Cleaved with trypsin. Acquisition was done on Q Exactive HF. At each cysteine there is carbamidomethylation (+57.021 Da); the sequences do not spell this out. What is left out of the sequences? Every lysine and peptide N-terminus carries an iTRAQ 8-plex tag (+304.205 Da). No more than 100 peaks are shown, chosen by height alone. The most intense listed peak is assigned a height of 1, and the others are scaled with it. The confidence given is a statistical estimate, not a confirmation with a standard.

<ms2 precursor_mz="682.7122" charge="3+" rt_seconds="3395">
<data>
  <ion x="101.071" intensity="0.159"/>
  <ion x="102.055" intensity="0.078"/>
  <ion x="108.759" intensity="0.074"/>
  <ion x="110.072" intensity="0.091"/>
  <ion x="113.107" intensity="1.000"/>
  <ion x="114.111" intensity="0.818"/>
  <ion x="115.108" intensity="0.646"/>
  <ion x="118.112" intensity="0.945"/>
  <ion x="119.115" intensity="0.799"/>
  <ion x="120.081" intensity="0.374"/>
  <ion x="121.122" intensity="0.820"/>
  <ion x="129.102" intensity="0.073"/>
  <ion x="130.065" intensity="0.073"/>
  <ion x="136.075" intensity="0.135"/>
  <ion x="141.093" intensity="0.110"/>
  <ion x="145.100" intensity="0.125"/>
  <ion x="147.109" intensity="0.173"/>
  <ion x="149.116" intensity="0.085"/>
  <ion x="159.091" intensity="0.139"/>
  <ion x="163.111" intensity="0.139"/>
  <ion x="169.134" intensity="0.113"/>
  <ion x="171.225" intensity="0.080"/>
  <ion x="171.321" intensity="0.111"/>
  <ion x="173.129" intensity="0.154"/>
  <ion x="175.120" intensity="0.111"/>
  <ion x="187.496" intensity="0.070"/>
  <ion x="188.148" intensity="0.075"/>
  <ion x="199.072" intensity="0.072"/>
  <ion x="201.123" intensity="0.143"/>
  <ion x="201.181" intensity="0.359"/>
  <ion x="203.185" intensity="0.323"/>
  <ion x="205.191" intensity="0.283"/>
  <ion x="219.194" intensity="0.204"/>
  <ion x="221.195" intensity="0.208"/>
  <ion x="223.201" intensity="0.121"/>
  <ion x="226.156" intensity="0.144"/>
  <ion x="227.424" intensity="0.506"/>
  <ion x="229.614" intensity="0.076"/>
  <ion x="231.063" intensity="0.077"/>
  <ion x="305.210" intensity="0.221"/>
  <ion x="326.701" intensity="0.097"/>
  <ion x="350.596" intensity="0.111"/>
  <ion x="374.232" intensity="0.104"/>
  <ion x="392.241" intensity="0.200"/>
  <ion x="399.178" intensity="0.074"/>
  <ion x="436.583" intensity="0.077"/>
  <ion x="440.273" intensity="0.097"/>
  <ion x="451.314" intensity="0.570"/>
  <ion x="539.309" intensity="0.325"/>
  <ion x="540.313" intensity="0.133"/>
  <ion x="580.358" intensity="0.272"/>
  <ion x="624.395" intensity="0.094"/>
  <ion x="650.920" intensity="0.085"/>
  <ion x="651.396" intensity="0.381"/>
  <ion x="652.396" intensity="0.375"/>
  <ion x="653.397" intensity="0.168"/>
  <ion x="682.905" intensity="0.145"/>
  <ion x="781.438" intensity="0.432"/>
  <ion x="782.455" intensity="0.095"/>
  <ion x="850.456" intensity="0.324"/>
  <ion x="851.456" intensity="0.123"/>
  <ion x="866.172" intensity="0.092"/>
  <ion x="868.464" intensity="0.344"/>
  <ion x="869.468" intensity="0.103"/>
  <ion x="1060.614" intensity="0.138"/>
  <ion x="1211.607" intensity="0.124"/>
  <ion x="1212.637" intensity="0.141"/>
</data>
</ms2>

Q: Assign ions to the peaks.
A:
mz,ion
451.314,y1 +K
580.358,y2 +E
651.396,y3 +A
392.241,b1 +S
539.309,b2 +F
781.438,b4 +LE
868.464,b5 +S
1211.607,b8 +IDD
374.232,y4-17(2+)
850.456,b5-18
624.395,a3
102.055,Imm-E
305.210,intact tag
113.107,reporter ion
114.111,reporter ion
115.108,reporter ion
118.112,reporter ion
119.115,reporter ion
121.122,reporter ion
540.313,b2 13C
851.456,b5-18 13C
869.468,b5 13C

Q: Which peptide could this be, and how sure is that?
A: SFLESIDDALAEK - confident